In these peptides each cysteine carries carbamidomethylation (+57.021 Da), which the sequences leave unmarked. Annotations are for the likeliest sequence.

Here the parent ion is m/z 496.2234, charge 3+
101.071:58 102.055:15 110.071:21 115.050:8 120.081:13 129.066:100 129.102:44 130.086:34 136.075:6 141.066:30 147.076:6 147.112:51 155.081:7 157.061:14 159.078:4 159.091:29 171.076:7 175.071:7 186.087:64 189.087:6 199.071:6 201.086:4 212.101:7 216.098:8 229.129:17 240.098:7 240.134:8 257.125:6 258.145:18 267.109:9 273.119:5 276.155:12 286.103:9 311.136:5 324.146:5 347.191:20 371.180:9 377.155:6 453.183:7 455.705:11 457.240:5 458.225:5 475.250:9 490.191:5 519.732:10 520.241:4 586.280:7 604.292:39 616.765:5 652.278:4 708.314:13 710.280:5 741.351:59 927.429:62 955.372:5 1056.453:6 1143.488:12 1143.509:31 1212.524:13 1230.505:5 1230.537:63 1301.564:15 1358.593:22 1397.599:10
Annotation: 101.07 a2, 102.06 imm. E, 110.07 imm. H, 115.05 internal GG, 129.07 b2, 129.10 y1-H2O, 130.09 y1-NH3, 141.07 internal AS-H2O, 147.08 internal SS-CO, 147.11 y1, 157.06 internal SS-H2O, 159.08 internal AS, 159.09 imm. W, 175.07 internal SS, 186.09 b3, 201.09 internal AE, 216.10 internal GAS, 229.13 a4, 257.13 b4, 258.15 y2-H2O, 267.11 internal HE, 273.12 internal GGAS, 276.16 y2, 324.15 internal WH, 347.19 y3, 371.18 y6²⁺, 453.18 internal EWH, 455.71 y7-NH3²⁺, 457.24 y4-H2O, 458.23 y4-NH3, 475.25 y4, 490.19 internal SSEW, 519.73 y8-H2O²⁺, 586.28 y5-H2O, 604.29 y5, 708.31 y13²⁺, 741.35 y6, 927.43 y7, 1143.51 y9, 1212.52 y10-H2O, 1230.54 y10, 1301.56 y11, 1358.59 y12, 1397.60 y13-H2O
Ranking:
1. AGGASSEWHEQAEK (confident, 99%)
Theoretical neutral mass: 1485.6484 Da
Bond coverage: 12 of 13
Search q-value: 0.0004
Precursor neutral mass: 1485.648 Da
Residues whose order the peaks leave open: S6-E7

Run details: Peptides were produced with trypsin as the protease. Recorded on Q Exactive. Where isotope peaks gave a fragment's charge, it was converted to its singly charged m/z.